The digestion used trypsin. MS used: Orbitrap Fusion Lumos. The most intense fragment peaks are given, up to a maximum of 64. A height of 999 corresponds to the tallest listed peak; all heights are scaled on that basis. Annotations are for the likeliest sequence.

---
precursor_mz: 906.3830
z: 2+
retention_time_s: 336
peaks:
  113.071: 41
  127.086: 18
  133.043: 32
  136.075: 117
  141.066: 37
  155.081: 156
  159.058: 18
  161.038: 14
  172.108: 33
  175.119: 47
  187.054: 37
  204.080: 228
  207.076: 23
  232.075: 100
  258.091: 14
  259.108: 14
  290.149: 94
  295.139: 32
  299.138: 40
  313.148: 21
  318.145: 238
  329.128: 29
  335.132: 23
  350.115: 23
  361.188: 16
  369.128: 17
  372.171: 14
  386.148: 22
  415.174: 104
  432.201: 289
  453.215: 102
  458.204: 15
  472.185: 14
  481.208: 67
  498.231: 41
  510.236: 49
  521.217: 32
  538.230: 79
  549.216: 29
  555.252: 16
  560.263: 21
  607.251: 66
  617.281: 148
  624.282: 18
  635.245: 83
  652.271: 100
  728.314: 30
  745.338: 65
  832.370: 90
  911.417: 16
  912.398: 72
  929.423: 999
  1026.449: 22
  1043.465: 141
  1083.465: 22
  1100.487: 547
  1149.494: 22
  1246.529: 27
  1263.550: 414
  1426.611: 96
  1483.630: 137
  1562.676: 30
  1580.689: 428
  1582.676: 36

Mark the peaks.
175.119 -> y1; 432.201 -> y3; 560.263 -> y4; 617.281 -> y5; 745.338 -> y6; 832.370 -> y7; 929.423 -> y8; 1043.465 -> y9; 1100.487 -> y10; 1263.550 -> y11; 1426.611 -> y12; 1483.630 -> y13; 1580.689 -> y14; 232.075 -> b2; 329.128 -> b3; 386.148 -> b4; 549.216 -> b5; 415.174 -> y3-NH3; 728.314 -> y6-NH3; 911.417 -> y8-H2O; 912.398 -> y8-NH3; 1026.449 -> y9-NH3; 1083.465 -> y10-NH3; 1246.529 -> y11-NH3; 1562.676 -> y14-H2O; 133.043 -> a1; 204.080 -> a2; 521.217 -> a5; 127.086 -> internal-PG-CO; 155.081 -> internal-PG; 258.091 -> internal-PC[+57.0215]; 295.139 -> internal-PSQ-H2O; 313.148 -> internal-PSQ; 318.145 -> internal-PGY; 335.132 -> internal-YGN; 481.208 -> internal-PGYY; 498.231 -> internal-PSQGQ; 538.230 -> internal-PGYYG; 652.271 -> internal-PGYYGN; 136.075 -> Y immonium

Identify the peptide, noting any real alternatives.
C[+57.0215]APGYYGNPSQGQPC[+57.0215]R
Reliability: 99%

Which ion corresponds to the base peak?
m/z 929.423 is due to y8, that is, the last 8 residues (PSQGQPCR), charge 1+.